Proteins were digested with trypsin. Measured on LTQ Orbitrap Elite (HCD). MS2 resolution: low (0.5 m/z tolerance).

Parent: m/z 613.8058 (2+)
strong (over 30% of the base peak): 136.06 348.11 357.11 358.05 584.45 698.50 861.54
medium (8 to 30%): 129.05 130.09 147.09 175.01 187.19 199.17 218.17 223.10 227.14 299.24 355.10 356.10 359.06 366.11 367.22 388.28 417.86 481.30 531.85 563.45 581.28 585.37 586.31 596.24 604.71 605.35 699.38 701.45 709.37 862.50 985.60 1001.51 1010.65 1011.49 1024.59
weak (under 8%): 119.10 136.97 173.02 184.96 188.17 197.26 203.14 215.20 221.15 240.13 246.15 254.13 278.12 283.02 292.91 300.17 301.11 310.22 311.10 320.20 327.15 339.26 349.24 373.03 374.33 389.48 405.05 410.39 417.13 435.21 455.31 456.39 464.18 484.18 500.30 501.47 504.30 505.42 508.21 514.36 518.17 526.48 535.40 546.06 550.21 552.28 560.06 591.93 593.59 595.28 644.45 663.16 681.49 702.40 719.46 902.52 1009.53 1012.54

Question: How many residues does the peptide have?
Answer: A total of 11 residues.

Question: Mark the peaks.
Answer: 129.05 [y(1)-H2O]; 136.06 [imm. Y]; 147.09 [y(1)]; 175.01 [a(2)]; 203.14 [b(2)]; 218.17 [y(2)]; 348.11 [b(3)-H2O]; 366.11 [b(3)]; 388.28 [y(4)]; 389.48 [y(4) M+1]; 584.45 [y(6)]; 585.37 [y(6) M+1]; 604.71 [p-H2O++]; 681.49 [y(7)-NH3]; 698.50 [y(7)]; 699.38 [y(7) M+1]; 861.54 [y(8)]; 862.50 [y(8) M+1]; 1009.53 [b(9)]; 1024.59 [y(9)]

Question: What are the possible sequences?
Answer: DSYYNPVGIAK
Match probability: 99%

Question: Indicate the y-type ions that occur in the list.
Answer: y1, y2, y4, y6, y7, y8 and y9.

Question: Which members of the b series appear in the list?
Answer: b2, b3 and b9.

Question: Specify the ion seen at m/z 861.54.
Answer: That's y(8) at m/z 861.54, in other words the last 8 residues (YNPVGIAK), charge 1+.

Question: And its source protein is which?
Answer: cellulase (Ccel_0428, B8I5Z4, Ruminiclostridium cellulolyticum), residues 816 to 826.